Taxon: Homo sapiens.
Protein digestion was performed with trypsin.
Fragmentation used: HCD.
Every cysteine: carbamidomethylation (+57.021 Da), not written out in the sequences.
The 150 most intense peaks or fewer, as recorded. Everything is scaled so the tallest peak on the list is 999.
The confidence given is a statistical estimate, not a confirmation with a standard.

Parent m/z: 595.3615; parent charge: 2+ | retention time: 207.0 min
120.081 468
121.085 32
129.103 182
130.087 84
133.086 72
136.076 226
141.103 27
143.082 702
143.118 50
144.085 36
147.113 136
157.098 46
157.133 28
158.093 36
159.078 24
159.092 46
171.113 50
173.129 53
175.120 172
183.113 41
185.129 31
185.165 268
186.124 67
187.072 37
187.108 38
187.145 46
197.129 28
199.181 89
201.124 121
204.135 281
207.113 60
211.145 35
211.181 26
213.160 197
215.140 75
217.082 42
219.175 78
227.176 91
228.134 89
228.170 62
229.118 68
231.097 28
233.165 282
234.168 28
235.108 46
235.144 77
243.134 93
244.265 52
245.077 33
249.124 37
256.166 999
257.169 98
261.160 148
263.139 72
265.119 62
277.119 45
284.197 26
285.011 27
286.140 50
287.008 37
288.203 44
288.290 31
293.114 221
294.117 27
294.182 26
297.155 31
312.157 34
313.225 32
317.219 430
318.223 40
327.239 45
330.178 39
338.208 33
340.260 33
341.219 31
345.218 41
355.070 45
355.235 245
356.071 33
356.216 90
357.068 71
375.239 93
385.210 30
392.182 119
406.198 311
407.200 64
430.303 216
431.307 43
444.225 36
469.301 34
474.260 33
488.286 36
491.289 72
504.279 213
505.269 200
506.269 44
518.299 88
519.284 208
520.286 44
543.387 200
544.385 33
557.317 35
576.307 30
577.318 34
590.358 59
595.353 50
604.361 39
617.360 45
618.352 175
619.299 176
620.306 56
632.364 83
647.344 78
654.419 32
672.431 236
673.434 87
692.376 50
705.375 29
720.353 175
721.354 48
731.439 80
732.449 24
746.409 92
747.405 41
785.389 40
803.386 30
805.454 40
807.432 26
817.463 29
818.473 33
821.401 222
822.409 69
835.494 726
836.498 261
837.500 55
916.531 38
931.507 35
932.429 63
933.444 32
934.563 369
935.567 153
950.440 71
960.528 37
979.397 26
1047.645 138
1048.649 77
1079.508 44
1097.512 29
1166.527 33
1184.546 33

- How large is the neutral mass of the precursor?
  The calculation (m/z − 1.00728) × 2 returns 1188.708 Da.

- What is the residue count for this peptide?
  It contains 10 residues.

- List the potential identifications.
  1. [+43.0058]-VLVYELLLGK, probability 99%

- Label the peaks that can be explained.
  {"147.113": "y1", "204.135": "y2", "317.219": "y3", "430.303": "y4", "543.387": "y5", "672.431": "y6", "835.494": "y7", "934.563": "y8", "1047.645": "y9", "143.082": "b1", "256.166": "b2", "355.235": "b3", "518.299": "b4", "647.344": "b5", "129.103": "y1-H2O", "130.087": "y1-NH3", "186.124": "y2-H2O", "187.108": "y2-NH3", "654.419": "y6-H2O", "818.473": "y7-NH3", "228.170": "a2", "327.239": "a3", "143.118": "internal-LG-CO", "171.113": "internal-LG", "185.165": "internal-LV-CO", "199.181": "internal-LL-CO", "213.160": "internal-LV", "215.140": "internal-EL-CO", "227.176": "internal-LL", "235.144": "internal-VY-CO", "243.134": "internal-EL", "263.139": "internal-VY", "265.119": "internal-YE-CO", "284.197": "internal-LLG", "293.114": "internal-YE", "338.208": "internal-ELL-H2O", "340.260": "internal-LLL", "356.216": "internal-ELL", "392.182": "internal-VYE", "406.198": "internal-YEL", "469.301": "internal-ELLL", "505.269": "internal-LVYE", "519.284": "internal-YELL", "136.076": "immonium Y", "144.085": "b1 isotope", "257.169": "b2 isotope", "294.117": "internal-YE isotope", "318.223": "y3 isotope", "407.200": "internal-YEL isotope", "431.307": "y4 isotope", "506.269": "internal-LVYE isotope", "520.286": "internal-YELL isotope", "673.434": "y6 isotope", "836.498": "y7 isotope", "837.500": "y7 2nd isotope", "935.567": "y8 isotope", "1048.649": "y9 isotope"}

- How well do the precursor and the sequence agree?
  The m/z calculates to 595.3632, so the error is -2.8 ppm.